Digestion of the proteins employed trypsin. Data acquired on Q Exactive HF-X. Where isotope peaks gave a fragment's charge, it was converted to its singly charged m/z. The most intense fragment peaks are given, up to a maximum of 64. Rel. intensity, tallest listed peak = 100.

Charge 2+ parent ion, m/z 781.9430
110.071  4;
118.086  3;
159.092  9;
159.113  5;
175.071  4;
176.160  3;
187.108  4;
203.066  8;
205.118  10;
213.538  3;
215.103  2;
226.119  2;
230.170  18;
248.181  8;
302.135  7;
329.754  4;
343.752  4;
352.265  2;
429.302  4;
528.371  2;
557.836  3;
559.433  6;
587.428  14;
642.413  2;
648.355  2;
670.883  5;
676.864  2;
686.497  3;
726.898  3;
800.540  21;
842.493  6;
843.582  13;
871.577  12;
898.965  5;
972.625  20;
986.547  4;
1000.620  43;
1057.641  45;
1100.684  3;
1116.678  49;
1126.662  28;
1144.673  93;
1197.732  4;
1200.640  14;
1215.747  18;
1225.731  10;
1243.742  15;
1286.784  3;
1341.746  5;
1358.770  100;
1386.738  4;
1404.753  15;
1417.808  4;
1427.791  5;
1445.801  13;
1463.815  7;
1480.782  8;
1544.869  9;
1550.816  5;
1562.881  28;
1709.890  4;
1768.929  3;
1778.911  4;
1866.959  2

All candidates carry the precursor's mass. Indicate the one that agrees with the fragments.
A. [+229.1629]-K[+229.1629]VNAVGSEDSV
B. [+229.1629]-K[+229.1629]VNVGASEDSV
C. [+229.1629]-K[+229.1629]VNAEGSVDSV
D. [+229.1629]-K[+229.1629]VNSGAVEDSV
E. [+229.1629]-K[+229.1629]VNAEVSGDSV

Candidate C: [+229.1629]-K[+229.1629]VNAEGSVDSV. The counts of b and y ions that match are 9 for A, 8 for B, 12 for C, 8 for D and 10 for E.

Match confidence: very strong
Fragment ions:
ion	m/z
y1	118.086
int DS-CO	175.071
y2-H2O	187.108
int DS	203.066
y2	205.118
int VD	215.103
tag ion	230.170
y3-H2O	302.135
a1	559.433
b1	587.428
b9-H2O^2	670.883
b2	686.497
b3	800.540
a4	843.582
b4	871.577
a5	972.625
b5	1000.620
b6	1057.641
a7	1116.678
b7-H2O	1126.662
b7	1144.673
a8	1215.747
b8-H2O	1225.731
b8	1243.742
b9-NH3	1341.746
b9	1358.770
a10	1417.808
b10-H2O	1427.791
b10	1445.801
parent	1562.881